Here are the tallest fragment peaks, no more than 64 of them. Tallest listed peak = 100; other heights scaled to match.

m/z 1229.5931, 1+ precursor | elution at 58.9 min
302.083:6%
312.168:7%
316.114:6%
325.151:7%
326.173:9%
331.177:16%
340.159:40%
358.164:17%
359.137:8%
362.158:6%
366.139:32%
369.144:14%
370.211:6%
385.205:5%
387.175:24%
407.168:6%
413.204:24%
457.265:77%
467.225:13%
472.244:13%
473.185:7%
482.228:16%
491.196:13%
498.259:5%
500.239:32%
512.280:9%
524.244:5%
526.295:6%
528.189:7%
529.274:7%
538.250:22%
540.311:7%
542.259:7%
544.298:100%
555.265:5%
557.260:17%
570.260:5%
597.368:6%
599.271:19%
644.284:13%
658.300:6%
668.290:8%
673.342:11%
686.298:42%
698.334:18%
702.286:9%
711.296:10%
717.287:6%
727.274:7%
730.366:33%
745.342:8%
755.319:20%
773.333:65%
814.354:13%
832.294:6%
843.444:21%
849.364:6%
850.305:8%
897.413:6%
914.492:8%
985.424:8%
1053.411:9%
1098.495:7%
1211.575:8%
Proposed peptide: EDAALGESPDLL
Confidence: confident, 99%
Chemical formula: C52H84N12O22
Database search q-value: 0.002
Protein match: Proenkephalin-A (Cadr_000027414, A0A5N4CBV3)
Taxon: Camelus dromedarius
Precursor neutral mass: 1228.586 Da
Assignments: y4 457.265, y5 544.298, y6 673.342, y7 730.366, y8 843.444, y9 914.492, b3 316.114, b5 500.239, b6 557.260, b7 686.298, b8 773.333, b10 985.424, b11 1098.495, b7-H2O 668.290, b8-H2O 755.319, a5 472.244, a8 745.342, parent-H2O 1211.575, int. PDL 326.173, int. SPDL 413.204

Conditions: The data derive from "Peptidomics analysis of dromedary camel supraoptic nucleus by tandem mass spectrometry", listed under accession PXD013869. The sample comes from Camelus dromedarius. The sample: run type: fraction series; material: supraoptic nucleus; setting: winter; extract: aqueous 2,5-dihydroxybenzoic acid extract, C18 HPLC fraction. No protease digestion was performed before the peptides were measured. MS instrument: impact HD.